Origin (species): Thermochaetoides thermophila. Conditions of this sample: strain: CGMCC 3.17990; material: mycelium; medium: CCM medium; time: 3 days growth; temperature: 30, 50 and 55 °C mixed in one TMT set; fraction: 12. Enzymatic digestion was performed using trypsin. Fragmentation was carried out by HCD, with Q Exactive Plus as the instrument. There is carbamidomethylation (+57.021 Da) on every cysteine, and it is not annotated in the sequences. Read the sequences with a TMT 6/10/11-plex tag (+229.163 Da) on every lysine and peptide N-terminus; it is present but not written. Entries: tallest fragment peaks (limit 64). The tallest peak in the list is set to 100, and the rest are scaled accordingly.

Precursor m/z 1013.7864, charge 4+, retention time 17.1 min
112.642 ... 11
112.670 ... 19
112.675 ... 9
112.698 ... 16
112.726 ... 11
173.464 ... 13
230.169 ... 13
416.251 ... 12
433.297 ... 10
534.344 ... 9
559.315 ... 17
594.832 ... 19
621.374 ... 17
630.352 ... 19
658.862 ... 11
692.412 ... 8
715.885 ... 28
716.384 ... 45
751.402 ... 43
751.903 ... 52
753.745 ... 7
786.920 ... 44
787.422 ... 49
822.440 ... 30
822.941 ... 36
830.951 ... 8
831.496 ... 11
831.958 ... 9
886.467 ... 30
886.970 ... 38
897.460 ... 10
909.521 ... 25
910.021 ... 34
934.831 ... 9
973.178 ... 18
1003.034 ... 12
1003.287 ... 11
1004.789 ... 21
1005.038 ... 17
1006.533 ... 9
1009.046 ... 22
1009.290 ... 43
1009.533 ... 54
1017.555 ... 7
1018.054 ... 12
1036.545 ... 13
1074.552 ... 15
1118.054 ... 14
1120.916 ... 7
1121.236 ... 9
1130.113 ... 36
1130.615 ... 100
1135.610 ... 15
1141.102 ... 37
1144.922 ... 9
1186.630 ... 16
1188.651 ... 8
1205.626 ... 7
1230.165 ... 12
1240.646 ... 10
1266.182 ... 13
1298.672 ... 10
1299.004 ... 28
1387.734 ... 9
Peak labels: none
Candidate sequences: unidentified
Measured neutral mass: 4051.116 Da